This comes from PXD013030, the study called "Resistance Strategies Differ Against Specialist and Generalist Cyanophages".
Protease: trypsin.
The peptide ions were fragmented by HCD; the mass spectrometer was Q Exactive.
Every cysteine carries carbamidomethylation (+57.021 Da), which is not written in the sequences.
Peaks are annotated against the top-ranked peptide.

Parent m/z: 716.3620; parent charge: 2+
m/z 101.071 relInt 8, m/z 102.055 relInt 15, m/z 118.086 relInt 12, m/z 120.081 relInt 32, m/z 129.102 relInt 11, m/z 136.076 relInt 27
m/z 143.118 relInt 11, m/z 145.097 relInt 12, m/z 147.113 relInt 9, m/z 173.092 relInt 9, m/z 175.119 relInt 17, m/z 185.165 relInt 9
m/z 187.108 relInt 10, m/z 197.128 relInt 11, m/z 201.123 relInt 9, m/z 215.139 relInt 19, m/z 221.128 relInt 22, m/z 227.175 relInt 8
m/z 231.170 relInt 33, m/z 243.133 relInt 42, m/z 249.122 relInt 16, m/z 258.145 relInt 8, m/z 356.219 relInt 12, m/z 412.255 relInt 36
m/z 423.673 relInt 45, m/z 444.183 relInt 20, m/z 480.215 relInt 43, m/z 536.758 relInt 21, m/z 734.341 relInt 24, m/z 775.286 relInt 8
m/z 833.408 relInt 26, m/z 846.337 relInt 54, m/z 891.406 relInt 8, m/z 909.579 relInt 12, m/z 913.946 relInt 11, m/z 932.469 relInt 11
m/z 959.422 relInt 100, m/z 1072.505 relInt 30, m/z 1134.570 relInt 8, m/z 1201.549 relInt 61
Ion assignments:
y1	118.09
y2	231.17
b4	444.18
b8	846.34
b8^2+	423.67
b9	959.42
b9^2+	480.22
b10	1072.51
b10^2+	536.76
b11	1201.55
int IE-CO	215.14
int II	227.18
int IE	243.13
int IIE	356.22
imm(E)	102.06
Best candidate: RGDN[+0.9840]AEMAIIELV
ID confidence: probable
Also possible: -
Molecular formula: C60H102N16O22S
Calculated mass: 1430.7075 Da
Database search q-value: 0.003
Stretches of unproven order: R1-N4, A5-A8